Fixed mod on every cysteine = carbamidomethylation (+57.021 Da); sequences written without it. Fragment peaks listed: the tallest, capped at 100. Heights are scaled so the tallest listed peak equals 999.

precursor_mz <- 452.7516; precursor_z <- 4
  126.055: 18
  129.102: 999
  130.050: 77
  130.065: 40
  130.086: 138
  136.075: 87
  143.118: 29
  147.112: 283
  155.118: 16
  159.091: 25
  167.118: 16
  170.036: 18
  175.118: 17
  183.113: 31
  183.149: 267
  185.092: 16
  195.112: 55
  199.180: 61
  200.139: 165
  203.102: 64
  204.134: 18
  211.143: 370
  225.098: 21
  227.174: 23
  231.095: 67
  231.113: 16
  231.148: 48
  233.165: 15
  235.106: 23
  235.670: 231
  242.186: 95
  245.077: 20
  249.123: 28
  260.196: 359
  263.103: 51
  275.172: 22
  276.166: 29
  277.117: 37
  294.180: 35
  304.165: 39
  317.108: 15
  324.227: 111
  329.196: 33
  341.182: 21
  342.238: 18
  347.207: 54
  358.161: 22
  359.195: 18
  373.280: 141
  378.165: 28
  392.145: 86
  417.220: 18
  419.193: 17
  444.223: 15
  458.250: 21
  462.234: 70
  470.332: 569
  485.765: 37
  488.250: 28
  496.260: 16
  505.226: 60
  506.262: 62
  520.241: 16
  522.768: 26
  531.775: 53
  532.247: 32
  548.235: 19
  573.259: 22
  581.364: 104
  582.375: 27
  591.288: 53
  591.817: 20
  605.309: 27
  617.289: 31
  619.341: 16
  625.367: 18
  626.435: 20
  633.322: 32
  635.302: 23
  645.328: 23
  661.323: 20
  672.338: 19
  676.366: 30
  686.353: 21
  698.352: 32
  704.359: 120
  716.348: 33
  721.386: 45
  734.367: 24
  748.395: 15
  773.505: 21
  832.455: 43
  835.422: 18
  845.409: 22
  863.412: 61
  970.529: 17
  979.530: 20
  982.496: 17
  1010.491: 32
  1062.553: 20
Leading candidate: AKFDELKTEFEPLLK, probability 99%
Monoisotopic mass: 1806.9768 Da
Bond coverage: 11 of 14
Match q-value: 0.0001
Observed mass: 1806.977 Da
Order not fixed by the main ion series: A1-K2, E5-L6, T8-E9
Peak identities: y1-18 = 129.10; y1-17 = 130.09; y1 = 147.11; b2-17 = 183.11; b2 = 200.14; y4^2+ = 235.67; y2-18 = 242.19; y2 = 260.20; int. PLL = 324.23; b3-18 = 329.20; b3 = 347.21; int. DEL = 358.16; y3 = 373.28; int. TEF = 378.17; int. FDE = 392.15; b4-18 = 444.22; b8-18^2+ = 458.25; b4 = 462.23; y4 = 470.33; int. FDEL = 505.23; int. KTEF = 506.26; int. KFDE = 520.24; b9-18^2+ = 522.77; b9^2+ = 531.78; b5-18 = 573.26; y5-18 = 581.36; b10^2+ = 605.31; b11-17^2+ = 661.32; a6 = 676.37; b6-18 = 686.35; b6 = 704.36; b7 = 832.46; b9 = 1062.55

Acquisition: The study's record names Aedes aegypti and Dengue virus. The peptides come from proteins digested with trypsin.